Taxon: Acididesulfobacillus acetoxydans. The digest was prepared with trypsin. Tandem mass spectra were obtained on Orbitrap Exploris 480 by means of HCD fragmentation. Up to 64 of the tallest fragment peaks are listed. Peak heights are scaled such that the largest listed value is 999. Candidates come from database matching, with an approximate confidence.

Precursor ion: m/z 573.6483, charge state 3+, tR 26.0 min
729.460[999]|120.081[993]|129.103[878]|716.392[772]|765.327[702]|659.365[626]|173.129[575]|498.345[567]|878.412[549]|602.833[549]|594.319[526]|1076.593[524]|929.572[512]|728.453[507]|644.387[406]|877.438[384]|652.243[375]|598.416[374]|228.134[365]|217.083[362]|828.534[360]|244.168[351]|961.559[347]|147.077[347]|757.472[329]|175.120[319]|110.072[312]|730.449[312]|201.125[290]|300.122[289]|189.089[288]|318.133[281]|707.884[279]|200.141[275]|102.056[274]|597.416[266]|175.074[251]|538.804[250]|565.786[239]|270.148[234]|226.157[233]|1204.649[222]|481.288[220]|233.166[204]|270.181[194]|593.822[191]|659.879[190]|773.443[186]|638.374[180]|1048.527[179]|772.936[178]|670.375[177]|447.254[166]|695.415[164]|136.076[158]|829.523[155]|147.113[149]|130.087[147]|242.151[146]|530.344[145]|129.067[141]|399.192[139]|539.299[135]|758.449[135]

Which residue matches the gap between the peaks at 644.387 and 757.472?
The separation is 113.085, consistent with leucine or isoleucine (L/I) at residue mass 113.084.

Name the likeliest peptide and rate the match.
SSINLQDGFLNQVRK (99%)

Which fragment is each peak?
imm(F) 120.081, y(1)-H2O 129.103, y(1)-NH3 130.087, a(2) 147.077, y(1) 147.113, b(2) 175.074, b(3)-H2O 270.148, y(8)^2 481.288, y(4) 530.344, y(9)^2 538.804, y(10)-H2O^2 593.822, y(10)-NH3^2 594.319, y(10)^2 602.833, y(5) 644.387, y(11)^2 659.365, y(12)-NH3^2 707.884, y(12)^2 716.392, y(6) 757.472, y(13)^2 772.936, y(13)^2 M+1 773.443, y(8) 961.559, y(9) 1076.593, y(10) 1204.649
Likely interfering peptide: SETVMVPIIR/2 at m/z 572.83, with y(1) 175.120, b(2) 217.083, b(3) 318.133, y(4) 498.345, y(5) 597.416, y(6) 728.453